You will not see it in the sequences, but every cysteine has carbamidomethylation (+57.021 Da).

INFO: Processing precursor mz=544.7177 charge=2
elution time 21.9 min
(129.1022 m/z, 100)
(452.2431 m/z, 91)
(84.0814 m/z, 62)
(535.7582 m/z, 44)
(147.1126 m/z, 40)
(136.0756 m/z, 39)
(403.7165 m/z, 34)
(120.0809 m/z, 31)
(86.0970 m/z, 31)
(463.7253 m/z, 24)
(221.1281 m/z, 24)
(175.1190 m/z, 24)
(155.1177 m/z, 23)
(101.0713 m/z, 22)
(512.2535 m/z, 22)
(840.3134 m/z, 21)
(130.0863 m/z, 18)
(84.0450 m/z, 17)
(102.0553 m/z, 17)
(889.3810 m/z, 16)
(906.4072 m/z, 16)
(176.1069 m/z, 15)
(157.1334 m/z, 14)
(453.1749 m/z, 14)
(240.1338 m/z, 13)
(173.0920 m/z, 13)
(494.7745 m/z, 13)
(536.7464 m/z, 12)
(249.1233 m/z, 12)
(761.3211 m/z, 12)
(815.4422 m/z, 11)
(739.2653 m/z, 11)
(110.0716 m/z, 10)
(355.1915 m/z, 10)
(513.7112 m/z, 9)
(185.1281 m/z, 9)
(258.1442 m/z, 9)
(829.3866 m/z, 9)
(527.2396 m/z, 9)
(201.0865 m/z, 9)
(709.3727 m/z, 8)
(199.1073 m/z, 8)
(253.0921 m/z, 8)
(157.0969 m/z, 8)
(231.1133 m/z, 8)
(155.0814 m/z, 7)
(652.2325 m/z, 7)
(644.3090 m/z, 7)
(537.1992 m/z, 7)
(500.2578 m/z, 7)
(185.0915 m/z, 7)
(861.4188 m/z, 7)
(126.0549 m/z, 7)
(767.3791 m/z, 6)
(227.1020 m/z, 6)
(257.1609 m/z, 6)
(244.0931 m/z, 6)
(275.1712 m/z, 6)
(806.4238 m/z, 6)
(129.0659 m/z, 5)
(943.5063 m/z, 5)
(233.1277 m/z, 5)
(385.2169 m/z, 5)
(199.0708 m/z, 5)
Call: FTTSDSCDR
Reliability: 0.90
Monoisotopic mass: 1087.4240 Da
Precursor mass error: -2.9 ppm
Explained intensity: 13%
Bond coverage: 5 of 8
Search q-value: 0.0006
Source protein: TLE family member 5 (TLE5, Q08117)
Protein positions: 20-28
Marked peaks: [(120.0809, "immonium F"), (221.1281, "a2+"), (175.1190, "y1+"), (840.3134, "y7+"), (249.1233, "b2+"), (739.2653, "y6+"), (231.1133, "b2-H2O+"), (652.2325, "y5+"), (537.1992, "y4+")]

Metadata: Origin (species): Homo sapiens. Sample conditions: strain: HEK293T; material: TRIM72-bound microvesicle fraction (size exclusion chromatography); genotype: overexpression of 2xStrep-tagged human TRIM72; time: 48 h after transfection; extract: streptactin affinity purification and size exclusion fraction, FASP digest. The digesting enzyme was trypsin. Fragmentation: HCD; instrument: Q Exactive.